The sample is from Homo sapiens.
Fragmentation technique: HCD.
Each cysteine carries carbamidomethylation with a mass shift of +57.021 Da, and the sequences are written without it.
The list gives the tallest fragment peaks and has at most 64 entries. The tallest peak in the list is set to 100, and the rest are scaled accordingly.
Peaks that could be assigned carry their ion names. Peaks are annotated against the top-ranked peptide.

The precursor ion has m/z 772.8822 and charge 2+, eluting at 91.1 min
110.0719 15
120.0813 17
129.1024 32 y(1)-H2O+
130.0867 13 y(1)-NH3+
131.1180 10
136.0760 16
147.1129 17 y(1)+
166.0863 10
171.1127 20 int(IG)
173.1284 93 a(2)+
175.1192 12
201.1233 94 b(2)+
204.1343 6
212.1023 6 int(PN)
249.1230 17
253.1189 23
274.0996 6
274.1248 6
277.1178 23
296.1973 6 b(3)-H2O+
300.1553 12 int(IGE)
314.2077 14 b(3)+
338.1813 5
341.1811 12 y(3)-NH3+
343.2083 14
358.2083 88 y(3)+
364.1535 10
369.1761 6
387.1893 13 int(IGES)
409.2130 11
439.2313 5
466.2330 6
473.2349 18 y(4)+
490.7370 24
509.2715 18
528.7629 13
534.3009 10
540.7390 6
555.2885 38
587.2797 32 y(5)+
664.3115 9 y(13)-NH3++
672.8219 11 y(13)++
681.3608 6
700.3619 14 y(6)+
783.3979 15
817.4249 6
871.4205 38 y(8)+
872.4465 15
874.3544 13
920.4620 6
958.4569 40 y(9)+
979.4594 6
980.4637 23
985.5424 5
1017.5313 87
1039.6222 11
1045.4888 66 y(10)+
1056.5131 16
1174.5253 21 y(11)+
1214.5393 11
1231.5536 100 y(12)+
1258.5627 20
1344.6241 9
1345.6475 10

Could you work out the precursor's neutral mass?
The value is 1543.750 Da, the product of (m/z − 1.00728) and 2.

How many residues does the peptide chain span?
Peptide length = 15 residues.

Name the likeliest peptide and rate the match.
SLIGESSGNLNDPNK - 99%